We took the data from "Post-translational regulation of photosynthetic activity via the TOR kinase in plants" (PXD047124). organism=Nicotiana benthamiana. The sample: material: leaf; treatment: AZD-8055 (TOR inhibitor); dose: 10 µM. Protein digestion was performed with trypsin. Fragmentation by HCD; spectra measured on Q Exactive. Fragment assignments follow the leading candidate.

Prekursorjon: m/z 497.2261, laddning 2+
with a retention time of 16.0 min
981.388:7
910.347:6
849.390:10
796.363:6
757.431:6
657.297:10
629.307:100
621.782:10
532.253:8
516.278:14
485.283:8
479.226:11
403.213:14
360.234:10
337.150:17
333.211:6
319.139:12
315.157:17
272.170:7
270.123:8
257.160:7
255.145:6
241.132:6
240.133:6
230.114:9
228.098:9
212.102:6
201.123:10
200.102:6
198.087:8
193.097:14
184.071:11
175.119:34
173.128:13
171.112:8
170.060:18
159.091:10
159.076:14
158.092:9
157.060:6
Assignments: y1-NH3 (158.092) | y1 (175.119) | b3-H2O (184.071) | y2-NH3 (255.145) | y2 (272.170) | y5++ (315.157) | y3 (403.213) | y4 (532.253) | y5 (629.307) | y7 (849.390)
Putative peptide: GSGYPEMPR
Certainty: confident
PTMs: none; Mass error: -0.9 ppm; Share of listed intensity explained: 44%; Neutral mass: 992.438 Da; Order not shown by the fragments: G1-S2, G3-Y4